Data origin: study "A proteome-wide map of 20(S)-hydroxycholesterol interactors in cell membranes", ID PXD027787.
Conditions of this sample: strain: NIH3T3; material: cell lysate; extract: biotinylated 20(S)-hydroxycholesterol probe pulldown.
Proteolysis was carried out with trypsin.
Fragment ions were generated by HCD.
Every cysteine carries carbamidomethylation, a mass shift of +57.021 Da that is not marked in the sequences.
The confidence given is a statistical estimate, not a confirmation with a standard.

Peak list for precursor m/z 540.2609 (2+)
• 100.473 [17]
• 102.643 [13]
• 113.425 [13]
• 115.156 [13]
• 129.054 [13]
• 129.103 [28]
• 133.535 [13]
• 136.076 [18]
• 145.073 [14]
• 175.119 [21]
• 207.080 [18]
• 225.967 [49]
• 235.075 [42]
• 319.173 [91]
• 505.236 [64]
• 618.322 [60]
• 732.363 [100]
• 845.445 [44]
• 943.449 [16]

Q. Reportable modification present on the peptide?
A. Yes, the peptide carries oxidation on M1.

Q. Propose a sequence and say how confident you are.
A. M[Oxidation]SLNIADGSR
Confidence: 0.99

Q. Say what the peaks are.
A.
175.119: y1
207.080: a2
235.075: b2
319.173: y3
505.236: y5
618.322: y6
732.363: y7
845.445: y8

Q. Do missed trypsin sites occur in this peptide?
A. There are none.

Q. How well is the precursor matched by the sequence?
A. By calculation the m/z is 540.2611, which means an error of -0.4 ppm.